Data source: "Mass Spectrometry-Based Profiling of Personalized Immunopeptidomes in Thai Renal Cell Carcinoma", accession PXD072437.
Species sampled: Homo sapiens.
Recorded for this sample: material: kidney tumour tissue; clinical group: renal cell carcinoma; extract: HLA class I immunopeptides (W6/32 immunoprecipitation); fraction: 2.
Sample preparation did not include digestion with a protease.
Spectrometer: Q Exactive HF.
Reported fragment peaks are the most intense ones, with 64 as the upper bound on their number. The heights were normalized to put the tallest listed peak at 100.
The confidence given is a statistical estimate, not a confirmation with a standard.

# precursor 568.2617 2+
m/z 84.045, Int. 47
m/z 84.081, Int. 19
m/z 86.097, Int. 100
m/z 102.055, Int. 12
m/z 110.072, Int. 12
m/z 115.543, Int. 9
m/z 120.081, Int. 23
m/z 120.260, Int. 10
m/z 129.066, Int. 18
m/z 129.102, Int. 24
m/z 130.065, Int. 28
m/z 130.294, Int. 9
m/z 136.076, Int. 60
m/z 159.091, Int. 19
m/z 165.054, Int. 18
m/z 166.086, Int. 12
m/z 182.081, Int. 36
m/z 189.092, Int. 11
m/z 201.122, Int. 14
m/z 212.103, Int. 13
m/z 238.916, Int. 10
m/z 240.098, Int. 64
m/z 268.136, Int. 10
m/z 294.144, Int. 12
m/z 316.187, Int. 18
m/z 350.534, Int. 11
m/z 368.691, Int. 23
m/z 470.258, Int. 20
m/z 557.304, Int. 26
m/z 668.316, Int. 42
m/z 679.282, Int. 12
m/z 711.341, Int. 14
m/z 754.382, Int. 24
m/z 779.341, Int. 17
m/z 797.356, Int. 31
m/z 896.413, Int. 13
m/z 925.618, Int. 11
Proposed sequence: (-17.03)-QQVESRWGY
P(correct): 99%
Theoretical neutral mass: 1134.5094 Da
Bonds covered: 5 of 8
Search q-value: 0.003
Neutral mass: 1134.509 Da
Stretches of unproven order: Q1-Q2, S5-R6, W7-G8
Fragment ions: 182.08 y1, 668.32 y5, 797.36 y6, 240.10 b2, 711.34 b6, 779.34 y6-H2O, 84.05 a1, 212.10 a2, 102.06 imm E, 136.08 imm Y, 159.09 imm W